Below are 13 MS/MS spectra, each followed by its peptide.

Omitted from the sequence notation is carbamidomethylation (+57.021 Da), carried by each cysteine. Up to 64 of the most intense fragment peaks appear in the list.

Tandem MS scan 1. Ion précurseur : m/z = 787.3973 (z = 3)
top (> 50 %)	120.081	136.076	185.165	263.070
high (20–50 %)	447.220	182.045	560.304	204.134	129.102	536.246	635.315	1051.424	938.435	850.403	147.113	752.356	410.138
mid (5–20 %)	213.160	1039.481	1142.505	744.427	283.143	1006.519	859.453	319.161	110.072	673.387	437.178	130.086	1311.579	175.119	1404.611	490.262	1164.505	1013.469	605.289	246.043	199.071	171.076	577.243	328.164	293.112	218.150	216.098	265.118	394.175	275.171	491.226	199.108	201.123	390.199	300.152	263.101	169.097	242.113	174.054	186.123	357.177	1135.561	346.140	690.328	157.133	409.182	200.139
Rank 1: VLPSDHVVSQYEFDALLGADGK, very strong
Monoisotopic mass: 2359.1696 Da
Matched intensity: 58%
Annotation: 110.072 -> H immonium, 120.081 -> F immonium, 129.102 -> y1-H2O, 130.086 -> y1-NH3, 136.076 -> Y immonium, 147.113 -> y1, 185.165 -> a2, 186.123 -> y2-H2O, 204.134 -> y2, 213.160 -> b2, 216.098 -> SQ internal, 263.101 -> FD internal, 265.118 -> YE-CO internal, 293.112 -> YE internal, 300.152 -> DAL internal, 319.161 -> y3, 357.177 -> LGAD internal, 390.199 -> y4, 437.178 -> PSDH internal, 447.220 -> y5, 536.246 -> PSDHV internal, 560.304 -> y6, 635.315 -> PSDHVV internal, 673.387 -> y7, 744.427 -> y8, 859.453 -> y9, 1006.519 -> y10, 1135.561 -> y11

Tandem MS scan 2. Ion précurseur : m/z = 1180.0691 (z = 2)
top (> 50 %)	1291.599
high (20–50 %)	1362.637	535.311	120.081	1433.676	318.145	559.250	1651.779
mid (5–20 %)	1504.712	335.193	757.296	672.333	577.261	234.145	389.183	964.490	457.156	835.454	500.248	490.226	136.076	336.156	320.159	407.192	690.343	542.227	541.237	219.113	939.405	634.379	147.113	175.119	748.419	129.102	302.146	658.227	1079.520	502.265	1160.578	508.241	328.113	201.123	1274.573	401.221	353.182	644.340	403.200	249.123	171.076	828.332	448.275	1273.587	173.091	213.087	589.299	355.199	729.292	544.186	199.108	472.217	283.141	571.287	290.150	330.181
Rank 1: STFATSIFAAAPDDESNVSLTSK, very strong
Monoisotopic mass: 2358.1227 Da
Matched intensity: 73%
Annotation: 120.081 -> F immonium, 129.102 -> y1-H2O, 147.113 -> y1, 171.076 -> b2-H2O, 173.091 -> AT internal, 201.123 -> SI internal, 213.087 -> PD internal, 219.113 -> FA internal, 234.145 -> y2, 249.123 -> TF internal, 290.150 -> FAA internal, 318.145 -> b3-H2O, 320.159 -> TFA internal, 328.113 -> PDD internal, 335.193 -> y3, 336.156 -> b3, 389.183 -> b4-H2O, 407.192 -> b4, 448.275 -> y4, 457.156 -> PDDE internal, 490.226 -> b5-H2O, 508.241 -> b5, 535.311 -> y5, 544.186 -> PDDES internal, 577.261 -> b6-H2O, 634.379 -> y6, 658.227 -> PDDESN internal, 690.343 -> b7-H2O, 748.419 -> y7, 835.454 -> y8, 964.490 -> y9, 1079.520 -> y10, 1273.587 -> y12-H2O, 1274.573 -> y12-NH3, 1291.599 -> y12, 1362.637 -> y13, 1433.676 -> y14, 1504.712 -> y15, 1651.779 -> y16

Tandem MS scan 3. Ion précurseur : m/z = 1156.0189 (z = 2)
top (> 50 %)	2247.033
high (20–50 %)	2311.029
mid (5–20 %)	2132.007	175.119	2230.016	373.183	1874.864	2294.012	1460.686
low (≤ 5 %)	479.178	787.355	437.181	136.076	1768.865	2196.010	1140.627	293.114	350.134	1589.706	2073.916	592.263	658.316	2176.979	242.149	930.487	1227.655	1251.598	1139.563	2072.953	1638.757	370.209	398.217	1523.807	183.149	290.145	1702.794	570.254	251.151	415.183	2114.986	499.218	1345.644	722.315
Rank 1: DAYEILNCPLRDELGDM(ox)DR, very strong
Monoisotopic mass: 2310.0256 Da
Matched intensity: 45%
Annotation: 136.076 -> Y immonium, 175.119 -> y1, 290.145 -> y2, 350.134 -> b3, 373.183 -> y3-CH4SO, 415.183 -> DELG internal, 437.181 -> y3, 479.178 -> b4, 592.263 -> b5, 658.316 -> y6-CH4SO, 722.315 -> y6, 787.355 -> y7-CH4SO, 1345.644 -> b11, 1460.686 -> b12, 1702.794 -> b14, 1768.865 -> y15-CH4SO, 1874.864 -> b16, 2132.007 -> y18-CH4SO, 2196.010 -> y18, 2311.029 -> precursor

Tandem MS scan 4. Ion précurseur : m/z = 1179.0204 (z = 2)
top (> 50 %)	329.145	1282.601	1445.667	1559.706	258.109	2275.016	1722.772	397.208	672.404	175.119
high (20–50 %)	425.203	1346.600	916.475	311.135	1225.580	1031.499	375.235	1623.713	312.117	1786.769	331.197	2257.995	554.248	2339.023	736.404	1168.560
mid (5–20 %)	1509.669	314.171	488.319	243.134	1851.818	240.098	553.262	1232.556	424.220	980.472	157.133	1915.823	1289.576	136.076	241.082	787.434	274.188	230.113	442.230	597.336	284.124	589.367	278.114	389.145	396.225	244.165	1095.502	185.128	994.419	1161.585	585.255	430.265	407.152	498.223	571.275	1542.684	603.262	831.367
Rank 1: QEAIEYNYGGHDEDM(ox)TLTVR, very strong
Monoisotopic mass: 2356.0278 Da
Matched intensity: 81%
Annotation: 136.076 -> Y immonium, 157.133 -> AI-CO internal, 175.119 -> y1, 185.128 -> AI internal, 230.113 -> a2, 240.098 -> b2-H2O, 241.082 -> b2-NH3, 243.134 -> IE internal, 258.109 -> b2, 274.188 -> y2, 278.114 -> YN internal, 311.135 -> b3-H2O, 312.117 -> b3-NH3, 314.171 -> EAI internal, 329.145 -> b3, 375.235 -> y3, 424.220 -> b4-H2O, 425.203 -> b4-NH3, 442.230 -> b4, 488.319 -> y4, 553.262 -> b5-H2O, 554.248 -> b5-NH3, 571.275 -> b5, 589.367 -> y5, 672.404 -> y6-CH4SO, 736.404 -> y6, 787.434 -> y7-CH4SO, 916.475 -> y8-CH4SO, 980.472 -> y8, 994.419 -> b8-NH3, 1031.499 -> y9-CH4SO, 1095.502 -> y9, 1168.560 -> y10-CH4SO, 1225.580 -> y11-CH4SO, 1232.556 -> y10, 1282.601 -> y12-CH4SO, 1289.576 -> y11, 1346.600 -> y12, 1445.667 -> y13-CH4SO, 1509.669 -> y13, 1559.706 -> y14-CH4SO, 1623.713 -> y14, 1722.772 -> y15-CH4SO, 1786.769 -> y15, 1851.818 -> y16-CH4SO, 1915.823 -> y16

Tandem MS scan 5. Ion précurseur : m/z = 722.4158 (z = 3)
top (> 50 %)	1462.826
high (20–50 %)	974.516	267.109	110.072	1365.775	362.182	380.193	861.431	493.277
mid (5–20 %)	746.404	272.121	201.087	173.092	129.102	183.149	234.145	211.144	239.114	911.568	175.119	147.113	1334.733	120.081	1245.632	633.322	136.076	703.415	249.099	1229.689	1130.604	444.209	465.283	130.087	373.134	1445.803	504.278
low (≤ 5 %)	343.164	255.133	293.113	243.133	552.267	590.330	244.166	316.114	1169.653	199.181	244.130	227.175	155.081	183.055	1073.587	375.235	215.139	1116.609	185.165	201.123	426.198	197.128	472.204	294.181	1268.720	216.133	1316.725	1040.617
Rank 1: HELIPLPPVEEPRPTIISK, very strong
Monoisotopic mass: 2164.2256 Da
Matched intensity: 63%
Annotation: 110.072 -> H immonium, 129.102 -> y1-H2O, 130.087 -> y1-NH3, 147.113 -> y1, 183.149 -> IP-CO internal, 197.128 -> PV internal, 199.181 -> LI-CO internal, 201.123 -> IS internal, 211.144 -> IP internal, 215.139 -> TI internal, 216.133 -> y2-H2O, 227.175 -> LI internal, 234.145 -> y2, 239.114 -> a2, 243.133 -> EL internal, 249.099 -> b2-H2O, 267.109 -> b2, 294.181 -> PPV internal, 362.182 -> b3-H2O, 380.193 -> b3, 465.283 -> a4, 493.277 -> b4, 552.267 -> PPVEE internal, 590.330 -> b5, 703.415 -> b6, 911.568 -> y8, 1040.617 -> y9, 1169.653 -> y10, 1268.720 -> y11, 1365.775 -> y12, 1445.803 -> y13-NH3, 1462.826 -> y13

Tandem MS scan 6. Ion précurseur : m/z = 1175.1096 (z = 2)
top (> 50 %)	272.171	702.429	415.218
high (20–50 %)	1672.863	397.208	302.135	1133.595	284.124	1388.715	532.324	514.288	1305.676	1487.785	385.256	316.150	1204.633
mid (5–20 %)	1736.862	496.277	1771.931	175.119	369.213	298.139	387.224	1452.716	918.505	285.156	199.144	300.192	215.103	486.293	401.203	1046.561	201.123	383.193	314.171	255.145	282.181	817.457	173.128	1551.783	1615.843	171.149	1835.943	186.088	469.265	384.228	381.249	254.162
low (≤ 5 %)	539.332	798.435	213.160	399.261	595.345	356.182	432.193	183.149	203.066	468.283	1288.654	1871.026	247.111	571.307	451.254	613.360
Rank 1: VDSIVVGQVM(ox)TASQTDGIFIPR, very strong
Monoisotopic mass: 2348.2046 Da
Matched intensity: 91%
Annotation: 171.149 -> VV-CO internal, 173.128 -> SI-CO internal, 175.119 -> y1, 186.088 -> GQ internal, 199.144 -> VV internal, 201.123 -> SI internal, 203.066 -> DS internal, 213.160 -> IV internal, 215.103 -> b2, 247.111 -> VM(ox) internal, 254.162 -> y2-H2O, 255.145 -> y2-NH3, 272.171 -> y2, 282.181 -> SIV-H2O internal, 284.124 -> b3-H2O, 285.156 -> VGQ internal, 298.139 -> DSI-H2O internal, 300.192 -> SIV internal, 302.135 -> b3, 316.150 -> DSI internal, 385.256 -> y3, 387.224 -> a4, 397.208 -> b4-H2O, 399.261 -> SIVV internal, 415.218 -> b4, 432.193 -> GQVM(ox) internal, 486.293 -> a5, 496.277 -> b5-H2O, 514.288 -> b5, 532.324 -> y4, 595.345 -> b6-H2O, 613.360 -> b6, 702.429 -> y6, 798.435 -> b8, 817.457 -> y7, 918.505 -> y8, 1046.561 -> y9, 1133.595 -> y10, 1204.633 -> y11, 1288.654 -> y12-NH3, 1305.676 -> y12, 1388.715 -> y13-CH4SO, 1452.716 -> y13, 1487.785 -> y14-CH4SO, 1551.783 -> y14, 1615.843 -> y15-CH4SO, 1672.863 -> y16-CH4SO, 1736.862 -> y16, 1771.931 -> y17-CH4SO, 1835.943 -> y17

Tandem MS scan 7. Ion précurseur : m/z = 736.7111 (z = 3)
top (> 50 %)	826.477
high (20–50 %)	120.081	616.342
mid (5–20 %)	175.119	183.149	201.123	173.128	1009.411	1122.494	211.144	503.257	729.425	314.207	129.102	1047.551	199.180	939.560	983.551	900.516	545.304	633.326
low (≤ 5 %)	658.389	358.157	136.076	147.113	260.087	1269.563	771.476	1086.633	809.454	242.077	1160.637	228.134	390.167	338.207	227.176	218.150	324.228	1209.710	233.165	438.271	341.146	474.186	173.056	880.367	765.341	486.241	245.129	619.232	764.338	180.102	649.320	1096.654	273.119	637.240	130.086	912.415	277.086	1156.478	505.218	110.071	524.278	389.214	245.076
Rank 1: DGSVDYKDEIFLPILNVDR, very strong
Monoisotopic mass: 2207.1110 Da
Matched intensity: 71%
Annotation: 120.081 -> F immonium, 136.076 -> Y immonium, 173.056 -> b2, 175.119 -> y1, 183.149 -> LP-CO internal, 199.180 -> IL-CO internal, 211.144 -> LP internal, 227.176 -> IL internal, 228.134 -> LN internal, 242.077 -> b3-H2O, 245.076 -> DE internal, 260.087 -> b3, 273.119 -> y2-NH3, 324.228 -> LPI internal, 341.146 -> b4-H2O, 389.214 -> y3, 438.271 -> PILN internal, 474.186 -> b5, 503.257 -> y4, 616.342 -> y5, 619.232 -> b6-H2O, 637.240 -> b6, 729.425 -> y6, 765.341 -> b7, 809.454 -> y7-NH3, 826.477 -> y7, 880.367 -> b8, 939.560 -> y8, 1009.411 -> b9, 1086.633 -> y9, 1122.494 -> b10, 1269.563 -> b11

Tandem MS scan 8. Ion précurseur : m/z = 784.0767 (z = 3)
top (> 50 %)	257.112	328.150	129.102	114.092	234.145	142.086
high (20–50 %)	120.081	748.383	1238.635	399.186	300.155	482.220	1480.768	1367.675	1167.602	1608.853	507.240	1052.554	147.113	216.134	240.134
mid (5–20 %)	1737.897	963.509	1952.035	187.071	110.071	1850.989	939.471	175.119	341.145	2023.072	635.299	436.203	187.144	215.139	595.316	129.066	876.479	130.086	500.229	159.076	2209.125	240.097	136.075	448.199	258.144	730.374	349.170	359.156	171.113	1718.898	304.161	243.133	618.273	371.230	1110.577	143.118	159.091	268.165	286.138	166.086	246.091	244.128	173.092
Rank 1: (ac)-VDAATIEKLEAGFSKLQASDSK, very strong
Monoisotopic mass: 2349.2064 Da
Matched intensity: 87%
Annotation: 114.092 -> a1, 120.081 -> F immonium, 129.066 -> AG internal, 129.102 -> y1-H2O, 130.086 -> y1-NH3, 142.086 -> b1, 147.113 -> y1, 159.076 -> AS internal, 166.086 -> y3-H2O++, 173.092 -> AT internal, 187.071 -> DA internal, 187.144 -> TI-CO internal, 215.139 -> TI internal, 216.134 -> y2-H2O, 234.145 -> y2, 240.134 -> EK-H2O internal, 243.133 -> IE internal, 244.128 -> AAT internal, 257.112 -> b2, 258.144 -> EK internal, 300.155 -> a3, 328.150 -> b3, 349.170 -> y3, 359.156 -> DAAT internal, 371.230 -> IEK internal, 399.186 -> b4, 436.203 -> y4, 482.220 -> b5-H2O, 500.229 -> b5, 507.240 -> y5, 595.316 -> b6-H2O, 618.273 -> y6-NH3, 635.299 -> y6, 730.374 -> y7-H2O, 748.383 -> y7, 876.479 -> y8, 963.509 -> y9, 1110.577 -> y10, 1167.602 -> y11, 1238.635 -> y12, 1367.675 -> y13, 1480.768 -> y14, 1608.853 -> y15, 1737.897 -> y16, 1850.989 -> y17, 1952.035 -> y18, 2023.072 -> y19, 2209.125 -> y21

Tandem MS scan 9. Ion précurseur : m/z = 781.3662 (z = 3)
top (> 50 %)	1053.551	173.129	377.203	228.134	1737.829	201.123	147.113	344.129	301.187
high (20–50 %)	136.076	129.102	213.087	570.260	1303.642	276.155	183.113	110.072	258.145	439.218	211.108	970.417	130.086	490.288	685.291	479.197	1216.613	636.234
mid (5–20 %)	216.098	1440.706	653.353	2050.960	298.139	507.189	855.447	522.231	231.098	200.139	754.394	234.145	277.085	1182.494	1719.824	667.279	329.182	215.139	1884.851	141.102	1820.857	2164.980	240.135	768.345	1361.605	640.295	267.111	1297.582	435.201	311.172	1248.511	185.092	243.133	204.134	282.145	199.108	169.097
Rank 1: INTEM(ox)PAEHSYPTTTYITEK, very strong
Monoisotopic mass: 2341.0784 Da
Matched intensity: 68%
Annotation: 110.072 -> H immonium, 129.102 -> y1-H2O, 130.086 -> y1-NH3, 136.076 -> Y immonium, 141.102 -> PA-CO internal, 147.113 -> y1, 169.097 -> PA internal, 199.108 -> PT internal, 200.139 -> a2, 211.108 -> b2-NH3, 213.087 -> TE-H2O internal, 215.139 -> IT internal, 216.098 -> NT internal, 228.134 -> b2, 231.098 -> TE internal, 258.145 -> y2-H2O, 267.111 -> EH internal, 276.155 -> y2, 277.085 -> EM(ox) internal, 298.139 -> PAE internal, 301.187 -> a3, 311.172 -> b3-H2O, 329.182 -> b3, 377.203 -> y3, 435.201 -> PAEH internal, 490.288 -> y4, 522.231 -> PAEHS internal, 653.353 -> y5, 685.291 -> b6-NH3, 754.394 -> y6, 855.447 -> y7, 1053.551 -> y9, 1216.613 -> y10, 1303.642 -> y11, 1440.706 -> y12, 1719.824 -> y15-H2O, 1737.829 -> y15, 1884.851 -> y16, 2050.960 -> y18-CH4SO

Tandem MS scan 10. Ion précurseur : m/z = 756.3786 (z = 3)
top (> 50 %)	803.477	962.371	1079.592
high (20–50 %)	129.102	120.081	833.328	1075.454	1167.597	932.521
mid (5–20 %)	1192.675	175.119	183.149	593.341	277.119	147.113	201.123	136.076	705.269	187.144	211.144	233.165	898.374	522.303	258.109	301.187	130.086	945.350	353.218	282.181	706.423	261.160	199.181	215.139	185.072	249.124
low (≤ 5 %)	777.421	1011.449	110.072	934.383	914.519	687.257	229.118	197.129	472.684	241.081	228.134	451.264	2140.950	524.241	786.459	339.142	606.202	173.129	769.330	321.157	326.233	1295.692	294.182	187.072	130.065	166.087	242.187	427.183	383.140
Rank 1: M(ox)M(ox)HSSVQEIIFEPIAALYR, very strong
Monoisotopic mass: 2266.1126 Da
Matched intensity: 73%
Annotation: 110.072 -> H immonium, 120.081 -> F immonium, 136.076 -> Y immonium, 175.119 -> y1, 183.149 -> PI-CO internal, 211.144 -> PI internal, 228.134 -> VQ internal, 233.165 -> IF-CO internal, 249.124 -> FE-CO internal, 258.109 -> QE internal, 261.160 -> IF internal, 277.119 -> FE internal, 282.181 -> PIA internal, 321.157 -> y2-NH3, 353.218 -> PIAA internal, 451.264 -> y3, 472.684 -> b8-H2O++, 522.303 -> y4, 593.341 -> y5, 606.202 -> b5, 687.257 -> b6-H2O, 705.269 -> b6, 706.423 -> y6, 769.330 -> b7-CH4SO, 803.477 -> y7, 833.328 -> b7, 898.374 -> b8-CH4SO, 932.521 -> y8, 945.350 -> b8-NH3, 962.371 -> b8, 1075.454 -> b9, 1079.592 -> y9, 1192.675 -> y10

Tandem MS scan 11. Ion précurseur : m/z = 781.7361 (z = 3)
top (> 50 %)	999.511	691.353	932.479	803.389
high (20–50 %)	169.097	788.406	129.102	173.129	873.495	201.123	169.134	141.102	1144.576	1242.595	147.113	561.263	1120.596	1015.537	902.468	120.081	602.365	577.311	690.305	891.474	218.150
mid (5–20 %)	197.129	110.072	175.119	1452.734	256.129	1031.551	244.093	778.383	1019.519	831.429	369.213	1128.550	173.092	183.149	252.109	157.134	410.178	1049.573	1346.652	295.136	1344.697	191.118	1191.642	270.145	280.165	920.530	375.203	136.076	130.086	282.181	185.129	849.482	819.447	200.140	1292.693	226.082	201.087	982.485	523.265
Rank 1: ISPALSAHNPINEPVLENNDAK, very strong
Monoisotopic mass: 2342.1866 Da
Matched intensity: 41%
Annotation: 110.072 -> H immonium, 129.102 -> y1-H2O, 130.086 -> y1-NH3, 147.113 -> y1, 173.129 -> a2, 200.140 -> y2-H2O, 201.123 -> b2, 218.150 -> y2, 256.129 -> SPA internal, 280.165 -> b3-H2O, 282.181 -> PAL internal, 369.213 -> b4, 410.178 -> SAHN internal, 561.263 -> y5, 577.311 -> PALSAH internal, 690.305 -> y6, 803.389 -> y7, 891.474 -> b9, 982.485 -> y9-NH3, 999.511 -> y9, 1128.550 -> y10, 1242.595 -> y11, 1344.697 -> b13, 1452.734 -> y13

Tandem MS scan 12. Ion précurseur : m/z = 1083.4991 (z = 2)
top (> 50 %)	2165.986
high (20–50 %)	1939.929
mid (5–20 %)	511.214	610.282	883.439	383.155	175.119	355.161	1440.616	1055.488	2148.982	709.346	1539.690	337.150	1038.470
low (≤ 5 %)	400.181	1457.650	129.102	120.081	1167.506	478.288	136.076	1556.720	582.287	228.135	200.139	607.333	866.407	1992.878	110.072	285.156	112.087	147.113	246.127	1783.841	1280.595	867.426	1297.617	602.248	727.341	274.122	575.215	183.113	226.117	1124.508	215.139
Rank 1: (pyro)-QDGVQVVCLEGDFEEFRR, very strong
Monoisotopic mass: 2164.9848 Da
Matched intensity: 90%
Annotation: 112.087 -> R-NH3 immonium, 120.081 -> F immonium, 175.119 -> y1, 200.139 -> VQ-CO internal, 228.135 -> VQ internal, 246.127 -> CL-CO internal, 274.122 -> CL internal, 285.156 -> GVQ internal, 355.161 -> a4, 383.155 -> b4, 400.181 -> DGVQ internal, 478.288 -> y3, 511.214 -> b5, 582.287 -> a6, 607.333 -> y4, 610.282 -> b6, 709.346 -> b7, 866.407 -> y6-NH3, 883.439 -> y6, 1038.470 -> y8-NH3, 1055.488 -> y8, 1167.506 -> y9-NH3, 1280.595 -> y10-NH3, 1297.617 -> y10, 1440.616 -> y11-NH3, 1457.650 -> y11, 1539.690 -> y12-NH3, 1556.720 -> y12, 1783.841 -> y14, 1939.929 -> y16, 2165.986 -> precursor

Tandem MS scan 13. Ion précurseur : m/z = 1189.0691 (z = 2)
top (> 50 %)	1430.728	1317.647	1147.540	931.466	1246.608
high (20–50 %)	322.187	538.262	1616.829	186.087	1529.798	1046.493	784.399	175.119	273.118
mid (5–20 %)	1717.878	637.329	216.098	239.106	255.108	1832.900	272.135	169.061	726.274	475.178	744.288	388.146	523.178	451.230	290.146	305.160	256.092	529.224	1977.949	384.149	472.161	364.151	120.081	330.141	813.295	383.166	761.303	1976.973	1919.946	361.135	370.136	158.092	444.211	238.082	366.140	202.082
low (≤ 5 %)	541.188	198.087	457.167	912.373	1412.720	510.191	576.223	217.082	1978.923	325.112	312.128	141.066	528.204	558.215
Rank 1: ANSQGSDTSVLAVTDFFVSEFR, very strong
Monoisotopic mass: 2376.1234 Da
Matched intensity: 86%
Annotation: 120.081 -> F immonium, 158.092 -> a2, 169.061 -> b2-NH3, 175.119 -> y1, 186.087 -> b2, 198.087 -> SQ-H2O internal, 202.082 -> NS internal, 216.098 -> SQ internal, 217.082 -> DT internal, 255.108 -> b3-H2O, 256.092 -> b3-NH3, 273.118 -> b3, 305.160 -> y2-NH3, 312.128 -> NSQ-H2O internal, 322.187 -> y2, 330.141 -> NSQ internal, 361.135 -> GSDT internal, 364.151 -> TDF internal, 383.166 -> b4-H2O, 384.149 -> b4-NH3, 388.146 -> QGSD internal, 451.230 -> y3, 528.204 -> b6-NH3, 538.262 -> y4, 637.329 -> y5, 761.303 -> b8, 784.399 -> y6, 931.466 -> y7, 1046.493 -> y8, 1147.540 -> y9, 1246.608 -> y10, 1317.647 -> y11, 1412.720 -> y12-H2O, 1430.728 -> y12, 1529.798 -> y13, 1616.829 -> y14, 1717.878 -> y15, 1832.900 -> y16, 1919.946 -> y17, 1976.973 -> y18

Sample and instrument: Organisms in this study: Spodoptera frugiperda and Trichoplusia ni. The digesting enzyme was trypsin. Peaks come from MaxQuant's processed lists, in which most multiply charged fragments are given as 1+.